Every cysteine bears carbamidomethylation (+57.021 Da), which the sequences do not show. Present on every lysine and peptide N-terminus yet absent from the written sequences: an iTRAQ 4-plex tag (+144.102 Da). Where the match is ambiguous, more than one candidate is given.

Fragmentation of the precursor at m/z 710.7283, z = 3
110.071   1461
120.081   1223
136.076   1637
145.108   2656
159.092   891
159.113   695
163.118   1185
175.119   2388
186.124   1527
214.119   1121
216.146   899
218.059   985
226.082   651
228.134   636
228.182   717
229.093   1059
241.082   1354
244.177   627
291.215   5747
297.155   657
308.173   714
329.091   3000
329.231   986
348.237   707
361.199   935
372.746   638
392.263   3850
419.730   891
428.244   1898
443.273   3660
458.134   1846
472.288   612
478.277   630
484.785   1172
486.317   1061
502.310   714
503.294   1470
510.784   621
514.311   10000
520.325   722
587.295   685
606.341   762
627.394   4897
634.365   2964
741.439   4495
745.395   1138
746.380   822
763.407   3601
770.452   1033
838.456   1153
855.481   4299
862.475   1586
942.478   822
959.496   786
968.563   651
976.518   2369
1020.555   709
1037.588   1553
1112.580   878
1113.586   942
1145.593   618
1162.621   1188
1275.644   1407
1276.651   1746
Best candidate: ALNALNNLSVNVENQTK
Match probability: 0.99
Alternative assignments: nothing close
Modifications: only the fixed ones
Mass error: -2.5 ppm
Matched intensity: 65%
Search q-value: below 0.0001
Organism: Mus musculus
Precursor neutral mass: 2129.163 Da
Identified fragments:
145.108: whole tag
186.124: int VN-CO
214.119: int VN
216.146: b1
228.134: int LN
229.093: int NN
291.215: y1
329.231: b2
392.263: y2
443.273: b3
486.317: a4
502.310: y3-H2O
503.294: y3-NH3
514.311: b4
520.325: y3
627.394: b5
634.365: y4
741.439: b6
745.395: y5-H2O
746.380: y5-NH3
763.407: y5
838.456: b7-NH3
855.481: b7
862.475: y6
959.496: y7-NH3
968.563: b8
976.518: y7
1037.588: b9-H2O
1145.593: y9-NH3
1162.621: y9

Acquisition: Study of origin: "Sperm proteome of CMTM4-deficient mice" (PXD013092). Source organism: Mus musculus. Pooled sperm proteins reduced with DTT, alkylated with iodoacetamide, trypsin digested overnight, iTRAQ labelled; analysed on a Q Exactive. Sample details: material: sperm; itraq mix: Cmtm4 knockout and wild type. Digestion enzyme: trypsin. Analysis was carried out on Q Exactive.